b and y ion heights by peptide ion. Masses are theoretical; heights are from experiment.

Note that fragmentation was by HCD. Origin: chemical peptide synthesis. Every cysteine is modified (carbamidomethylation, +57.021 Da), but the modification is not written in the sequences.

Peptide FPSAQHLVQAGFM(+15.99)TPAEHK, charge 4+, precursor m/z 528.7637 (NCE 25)
147.113(5)[y_1] 245.128(20)[b_2] 284.172(17)[y_2] 291.156(28)[y_5^2+] 334.661(5)[b_6^2+] 391.203(21)[b_7^2+] 415.197(5)[y_7^2+] 440.737(5)[b_8^2+]
484.251(9)[y_4] 504.767(10)[b_9^2+] 517.242(10)[y_9^2+] 540.285(5)[b_10^2+] 552.761(5)[y_10^2+] 568.796(67)[b_11^2+] 581.304(100)[y_5] 616.790(18)[y_11^2+]
623.309(58)[y_17^3+] 642.330(48)[b_12^2+] 655.660(53)[y_18^3+] 655.981(47)[b_18^3+] 666.324(24)[y_12^2+] 668.315(12)[b_6] 682.352(37)[y_6] 715.848(23)[b_13^2+]
722.866(5)[y_13^2+] 781.399(3)[b_7] 829.387(15)[y_7] 880.468(4)[b_8] 1033.477(4)[y_9] 1136.585(7)[b_11]

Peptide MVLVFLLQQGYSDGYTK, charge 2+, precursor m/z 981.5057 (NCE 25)
147.113(8)[y_1] 231.116(41)[b_2] 248.160(23)[y_2] 344.200(74)[b_3] 411.224(3)[y_3] 443.269(41)[b_4] 468.245(20)[y_4] 583.272(17)[y_5]
590.337(35)[b_5] 670.304(38)[y_6] 703.421(52)[b_6] 760.375(9)[y_13^2+] 809.909(9)[y_14^2+] 816.505(32)[b_7] 833.368(20)[y_7] 866.451(7)[y_15^2+]
890.389(100)[y_8] 944.564(12)[b_8] 1018.448(62)[y_9] 1072.622(16)[b_9] 1146.506(92)[y_10] 1259.590(94)[y_11] 1292.707(7)[b_11] 1372.674(62)[y_12]
1519.743(93)[y_13] 1618.811(15)[y_14] 1731.895(9)[y_15]

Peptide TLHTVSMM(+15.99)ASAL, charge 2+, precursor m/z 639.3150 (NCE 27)
132.102(33)[y_1] 203.139(70)[y_2] 215.139(3)[b_2] 290.171(12)[y_3] 352.198(17)[b_3] 361.208(7)[y_4] 385.697(9)[b_7^2+] 453.246(12)[b_4]
459.215(100)[b_8^2+] 494.733(68)[b_9^2+] 508.244(6)[y_5] 538.249(49)[b_10^2+] 552.314(20)[b_5] 573.768(16)[b_11^2+] 770.387(32)[b_7] 917.422(45)[b_8]
988.459(48)[b_9] 1075.491(32)[b_10] 1146.528(12)[b_11]

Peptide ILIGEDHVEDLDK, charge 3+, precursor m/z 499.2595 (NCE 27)
147.113(4)[y_1] 227.175(20)[b_2] 262.140(3)[y_2] 340.259(1)[b_3] 375.224(5)[y_3] 428.214(2)[y_7^2+] 485.727(3)[y_8^2+] 490.251(2)[y_4]
550.249(2)[y_9^2+] 578.759(36)[y_10^2+] 619.293(3)[y_5] 635.302(100)[y_11^2+] 675.333(1)[b_12^2+] 691.844(22)[y_12^2+] 718.362(3)[y_6] 778.409(1)[b_7]
855.421(2)[y_7] 970.448(1)[y_8] 1099.490(1)[y_9] 1121.547(1)[b_10] 1156.512(3)[y_10] 1269.596(1)[y_11]

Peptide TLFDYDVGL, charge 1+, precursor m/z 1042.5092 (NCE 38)
189.123(9)[y_2] 215.139(100)[b_2] 288.192(3)[y_3] 362.207(7)[b_3] 477.234(9)[b_4]

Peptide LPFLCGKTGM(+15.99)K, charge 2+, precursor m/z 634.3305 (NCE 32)
147.113(8)[y_1] 211.144(29)[b_2] 294.148(2)[y_2] 351.170(4)[y_3] 358.213(36)[b_3] 399.186(3)[y_7^2+] 452.217(7)[y_4] 455.728(6)[y_8^2+]
459.249(1)[b_8^2+] 471.297(6)[b_4] 529.262(19)[y_9^2+] 561.278(1)[b_10^2+] 577.788(100)[y_10^2+] 580.312(3)[y_5] 631.327(3)[b_5] 637.334(17)[y_6]
688.349(1)[b_6] 797.364(33)[y_7] 816.444(2)[b_7] 910.448(24)[y_8] 917.491(1)[b_8] 974.513(1)[b_9] 1057.517(23)[y_9] 1121.548(2)[b_10]
1154.570(5)[y_10]

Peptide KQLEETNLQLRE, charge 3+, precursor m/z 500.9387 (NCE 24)
148.060(10)[y_1] 209.126(1)[y_3^2+] 250.147(1)[b_4^2+] 257.161(3)[b_2] 273.156(7)[y_4^2+] 304.162(21)[y_2] 314.669(3)[b_5^2+] 329.698(22)[y_5^2+]
365.193(6)[b_6^2+] 370.245(15)[b_3] 386.719(5)[y_6^2+] 417.246(100)[y_3] 422.214(10)[b_7^2+] 437.243(3)[y_7^2+] 478.756(24)[b_8^2+] 499.287(16)[b_4]
501.764(1)[y_8^2+] 542.785(2)[b_9^2+] 545.304(100)[y_4] 566.286(1)[y_9^2+] 599.327(1)[b_10^2+] 622.828(1)[y_10^2+] 628.330(26)[b_5] 658.388(32)[y_5]
677.378(5)[b_11^2+] 729.378(13)[b_6] 772.431(11)[y_6] 843.421(38)[b_7] 873.479(1)[y_7] 956.505(7)[b_8] 1084.563(1)[b_9]

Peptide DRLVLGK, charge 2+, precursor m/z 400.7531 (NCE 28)
147.113(57)[y_1] 204.134(93)[y_2] 242.648(1)[b_4^2+] 272.135(10)[b_2] 317.218(23)[y_3] 343.240(45)[y_6^2+] 385.219(12)[b_3] 416.287(5)[y_4]
484.288(66)[b_4] 529.371(7)[y_5] 597.372(100)[b_5] 654.393(94)[b_6]